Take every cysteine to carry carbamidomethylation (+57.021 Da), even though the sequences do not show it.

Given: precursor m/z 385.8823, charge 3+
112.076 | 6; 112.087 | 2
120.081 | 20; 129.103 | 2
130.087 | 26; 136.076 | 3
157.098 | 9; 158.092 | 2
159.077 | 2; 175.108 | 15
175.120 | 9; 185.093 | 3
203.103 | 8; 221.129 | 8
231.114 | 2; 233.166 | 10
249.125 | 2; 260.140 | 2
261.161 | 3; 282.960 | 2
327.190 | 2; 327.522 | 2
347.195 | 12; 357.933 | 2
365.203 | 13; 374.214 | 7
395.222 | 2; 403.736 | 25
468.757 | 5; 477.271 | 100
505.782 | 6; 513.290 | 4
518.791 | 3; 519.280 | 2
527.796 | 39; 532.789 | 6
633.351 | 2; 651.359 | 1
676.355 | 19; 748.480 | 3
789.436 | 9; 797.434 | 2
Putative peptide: TTFIRYLLE, probability 0.55; else anything else, probability 0.45
Measured neutral mass: 1154.625 Da
Assignments: y7++ (477.271), y8++ (527.796), y6++ (403.736), F immonium (120.081), y5-NH3+ (676.355), a2+ (175.108), y5++ (347.195), y6-NH3+ (789.436), b2+ (203.103), y7-NH3++ (468.757), y8-H2O++ (518.791), Y immonium (136.076), b2-H2O+ (185.093), y6-NH3++ (395.222), y4-H2O+ (519.280)

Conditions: The sample under study is from Homo sapiens. Ions fragmented via HCD.